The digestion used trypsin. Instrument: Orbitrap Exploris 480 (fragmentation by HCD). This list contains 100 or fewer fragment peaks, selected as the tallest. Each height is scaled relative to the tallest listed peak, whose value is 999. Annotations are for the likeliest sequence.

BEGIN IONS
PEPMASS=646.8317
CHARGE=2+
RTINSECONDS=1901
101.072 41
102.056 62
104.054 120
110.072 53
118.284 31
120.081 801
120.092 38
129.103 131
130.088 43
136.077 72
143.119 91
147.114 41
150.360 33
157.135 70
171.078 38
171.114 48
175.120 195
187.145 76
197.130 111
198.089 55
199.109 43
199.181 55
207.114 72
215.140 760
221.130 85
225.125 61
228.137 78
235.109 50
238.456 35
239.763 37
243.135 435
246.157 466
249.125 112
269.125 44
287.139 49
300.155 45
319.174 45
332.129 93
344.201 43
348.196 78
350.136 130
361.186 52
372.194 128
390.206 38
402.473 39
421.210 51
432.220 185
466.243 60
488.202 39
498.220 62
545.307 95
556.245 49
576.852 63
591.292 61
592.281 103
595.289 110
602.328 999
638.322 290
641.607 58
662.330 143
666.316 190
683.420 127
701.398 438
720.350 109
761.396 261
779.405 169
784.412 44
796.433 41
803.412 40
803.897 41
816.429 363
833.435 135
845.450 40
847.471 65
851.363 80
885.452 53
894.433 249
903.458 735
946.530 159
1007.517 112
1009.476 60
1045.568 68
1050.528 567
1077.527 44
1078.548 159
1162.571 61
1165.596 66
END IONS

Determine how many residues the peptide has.
The peptide has 12 residues.

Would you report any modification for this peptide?
No modification to report.

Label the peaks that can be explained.
- 102.056: a1
- 120.081: immonium F
- 143.119: int(GL-CO)
- 171.114: int(GL)
- 175.120: y1
- 207.114: int(FS-CO)
- 215.140: a2
- 225.125: b2-H2O
- 235.109: int(FS)
- 243.135: b2
- 246.157: y2
- 300.155: int(LAD)
- 332.129: int(FSD-H2O)
- 348.196: int(LFS)
- 350.136: int(FSD)
- 361.186: y3
- 372.194: b3-H2O
- 390.206: b3
- 432.220: y4
- 545.307: y5
- 602.328: y6
- 638.322: p-NH3++
- 701.398: y7
- 816.429: y8
- 885.452: y9-H2O
- 903.458: y9
- 1050.528: y10

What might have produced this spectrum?
1) ELFSDVGLADAR - high

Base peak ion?
m/z: 602.328 | Ion: y6 | Description: the last 6 residues (GLADAR), charge 1+

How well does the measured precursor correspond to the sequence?
Computed m/z 646.8277, giving +6.2 ppm error.

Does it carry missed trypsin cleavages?
It has none.